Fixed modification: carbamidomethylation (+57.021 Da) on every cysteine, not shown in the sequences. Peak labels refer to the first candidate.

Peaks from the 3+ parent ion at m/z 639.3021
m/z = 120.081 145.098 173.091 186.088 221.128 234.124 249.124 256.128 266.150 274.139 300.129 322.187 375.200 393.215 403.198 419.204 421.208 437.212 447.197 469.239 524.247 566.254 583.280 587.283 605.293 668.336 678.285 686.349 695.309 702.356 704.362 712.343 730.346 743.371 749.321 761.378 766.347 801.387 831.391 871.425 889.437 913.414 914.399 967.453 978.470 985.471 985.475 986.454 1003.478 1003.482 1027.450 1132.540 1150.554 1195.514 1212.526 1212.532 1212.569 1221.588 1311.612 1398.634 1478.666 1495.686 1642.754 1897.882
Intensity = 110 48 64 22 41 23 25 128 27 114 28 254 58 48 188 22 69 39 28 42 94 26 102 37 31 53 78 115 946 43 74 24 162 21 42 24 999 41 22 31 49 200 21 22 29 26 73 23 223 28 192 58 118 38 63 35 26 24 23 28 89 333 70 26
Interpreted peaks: 322.187 y2 +FR, 437.212 y3 +D, 524.247 y4 +S, 695.309 y6 +GN, 766.347 y7 +A, 913.414 y8 +F, 1027.450 y9 +N, 1212.532 y11 +GQ, 1311.612 y12 +V, 1398.634 y13 +S, 1495.686 y14 +P, 1642.754 y15 +F, 173.091 b2 +TA, 274.139 b3 +T, 421.208 b4 +F, 605.293 b6 +PS, 704.362 b7 +V, 761.378 b8 +G, 889.437 b9 +Q, 1003.482 b10 +N, 1150.554 b11 +F, 1221.588 b12 +A, 419.204 y3-H2O, 678.285 y6-NH3, 749.321 y7-NH3, 1195.514 y11-NH3, 1478.666 y14-NH3, 256.128 b3-H2O, 403.198 b4-H2O, 587.283 b6-H2O, 686.349 b7-H2O, 743.371 b8-H2O, 871.425 b9-H2O, 985.475 b10-H2O, 986.454 b10-NH3, 1132.540 b11-H2O, 145.098 a2, 393.215 a4, 186.088 int. GQ, 221.128 int. TF-CO, 249.124 int. TF, 300.129 int. GQN, 447.197 int. GQNF, 469.239 int. PSVGQ, 583.280 int. PSVGQN, 120.081 imm. F
Suggested sequence: TATFPSVGQNFAGNSDFR
Reliability: confident, 99%
Other contenders: none close
Monoisotopic mass: 1914.8860 Da
Precursor mass error: -0.8 ppm
Backbone bonds with an ion: 14 of 17
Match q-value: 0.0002
Source protein: Glioma pathogenesis protein 1 (D915_007121, A0A4E0RYW8)
Organism: Fasciola hepatica
Neutral mass: 1914.884 Da
Order taken from the database: T1-A2, G13-N14, F17-R18

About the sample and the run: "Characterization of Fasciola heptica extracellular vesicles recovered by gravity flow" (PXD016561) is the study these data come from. The biological source of the sample is Fasciola hepatica. The study characterises the protein cargo of extracellular vesicles released in vitro by adult Fasciola hepatica and isolated by a gravity flow dialysis method, comparing it with vesicles from differential centrifugation, and tests their immunomodulatory effects on murine dendritic cells. The deposited data are a shotgun proteomics identification of the gravity-flow vesicles. Experimental condition: material: extracellular vesicles from excretory-secretory products; time: adult stage, 5 h culture; extract: gravity flow dialysis isolation. Protease: trypsin.